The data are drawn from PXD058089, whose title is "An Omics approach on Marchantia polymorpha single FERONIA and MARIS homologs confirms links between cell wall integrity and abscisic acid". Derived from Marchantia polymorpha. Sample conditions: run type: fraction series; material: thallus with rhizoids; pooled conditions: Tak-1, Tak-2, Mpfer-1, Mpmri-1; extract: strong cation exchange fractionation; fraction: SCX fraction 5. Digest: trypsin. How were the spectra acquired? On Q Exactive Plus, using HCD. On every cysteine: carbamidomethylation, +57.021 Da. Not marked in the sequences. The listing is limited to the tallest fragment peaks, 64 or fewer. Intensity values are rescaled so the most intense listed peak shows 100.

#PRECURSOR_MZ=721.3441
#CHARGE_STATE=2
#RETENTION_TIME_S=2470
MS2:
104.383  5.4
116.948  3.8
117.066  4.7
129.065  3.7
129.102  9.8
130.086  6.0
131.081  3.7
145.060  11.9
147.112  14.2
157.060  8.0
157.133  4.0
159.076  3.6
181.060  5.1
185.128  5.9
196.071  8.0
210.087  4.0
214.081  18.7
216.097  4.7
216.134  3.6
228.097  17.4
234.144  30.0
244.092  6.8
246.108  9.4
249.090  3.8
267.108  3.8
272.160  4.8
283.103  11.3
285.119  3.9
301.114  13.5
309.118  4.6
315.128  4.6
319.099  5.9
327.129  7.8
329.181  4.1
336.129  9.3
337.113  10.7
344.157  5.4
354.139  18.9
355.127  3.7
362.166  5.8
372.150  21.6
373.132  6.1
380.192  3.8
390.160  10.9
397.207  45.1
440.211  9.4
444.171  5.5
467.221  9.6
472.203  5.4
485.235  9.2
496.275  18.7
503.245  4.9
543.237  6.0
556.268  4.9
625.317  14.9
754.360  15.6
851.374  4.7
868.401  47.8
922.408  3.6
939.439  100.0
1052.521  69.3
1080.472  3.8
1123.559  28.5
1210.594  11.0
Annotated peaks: 147.112 [y1 +K]; 234.144 [y2 +S]; 397.207 [y3 +Y]; 496.275 [y4 +V]; 625.317 [y5 +E]; 754.360 [y6 +E]; 868.401 [y7 +N]; 939.439 [y8 +A]; 1052.521 [y9 +L]; 1123.559 [y10 +A]; 1210.594 [y11 +S]; 145.060 [b2 +GS]; 390.160 [b5 +SSA]; 503.245 [b6 +L]; 129.102 [y1-18]; 130.086 [y1-17]; 216.134 [y2-18]; 851.374 [y7-17]; 922.408 [y8-17]; 214.081 [b3-18]; 301.114 [b4-18]; 372.150 [b5-18]; 485.235 [b6-18]; 556.268 [b7-18]; 117.066 [a2]; 362.166 [a5]; 131.081 [SA-28 internal]; 157.133 [AL-28 internal]; 159.076 [SA internal]; 185.128 [AL internal]; 216.097 [NE-28 internal]; 228.097 [SSA-18 internal]; 244.092 [NE internal]; 246.108 [SSA internal]; 272.160 [SAL internal]; 315.128 [ANE internal]; 373.132 [NEE internal]; 444.171 [ANEE internal]; 472.203 [NEEV internal]
What it could be:
#1 GSSSALANEEVYSK (secure, 99%)
PTMs: none | Elemental formula: C60H96N16O25 | Calculated mass: 1440.6733 Da | Protein match: Serine hydroxymethyltransferase (AXG93_3384s1220, A0A176WEH5) | Location: 29-42 | Species: Marchantia polymorpha | Cleavage: one end was not made by the enzyme